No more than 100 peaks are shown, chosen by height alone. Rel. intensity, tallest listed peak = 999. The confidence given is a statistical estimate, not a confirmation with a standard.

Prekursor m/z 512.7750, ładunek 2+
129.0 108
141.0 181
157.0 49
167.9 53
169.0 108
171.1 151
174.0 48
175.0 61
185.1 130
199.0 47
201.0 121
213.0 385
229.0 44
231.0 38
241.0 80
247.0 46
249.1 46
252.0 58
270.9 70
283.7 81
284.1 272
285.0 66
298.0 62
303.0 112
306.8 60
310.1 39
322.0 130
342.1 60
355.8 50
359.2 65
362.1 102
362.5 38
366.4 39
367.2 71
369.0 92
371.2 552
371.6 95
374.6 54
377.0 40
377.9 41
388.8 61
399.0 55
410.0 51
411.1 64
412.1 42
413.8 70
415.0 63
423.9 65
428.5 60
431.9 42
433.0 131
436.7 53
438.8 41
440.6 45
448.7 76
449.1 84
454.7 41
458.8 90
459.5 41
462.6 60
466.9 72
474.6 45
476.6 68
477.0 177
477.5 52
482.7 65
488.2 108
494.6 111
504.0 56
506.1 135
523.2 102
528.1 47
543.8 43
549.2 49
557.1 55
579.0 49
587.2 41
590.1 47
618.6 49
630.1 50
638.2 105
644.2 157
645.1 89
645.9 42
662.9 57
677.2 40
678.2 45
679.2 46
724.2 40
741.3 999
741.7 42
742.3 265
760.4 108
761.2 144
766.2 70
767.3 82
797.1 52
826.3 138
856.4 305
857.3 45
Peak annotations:
mz,ion
175.0,y1 +R
359.2,y3 +LA
488.2,y4 +E
587.2,y5 +V
644.2,y6 +G
741.3,y7 +P
371.2,y7(2+)
856.4,y8 +D
169.0,b2 +AP
284.1,b3 +D
157.0,y1-H2O
229.0,y2-NH3
761.2,b8-H2O
141.0,a2
857.3,y8 M+1
Leading candidate: APDPGVELAR
Probability: 99%
Modifications: none | Monoisotopic mass: 1023.5349 Da | Matched intensity: 33% | Protein match: Indole-3-glycerol phosphate synthase (trpC, Q0K6I0) | Observed mass: 1023.535 Da | Order not shown by the fragments: A1-P2, L8-A9

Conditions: The sample is from Cupriavidus necator H16. Recorded for this sample: strain: H16 (ATCC 17699); material: cell pellet; medium: defined minimal medium DSM 55 modified. Digestion of the proteins employed trypsin. These spectra were measured on Orbitrap Fusion Lumos. MS2 resolution: low (0.5 m/z tolerance).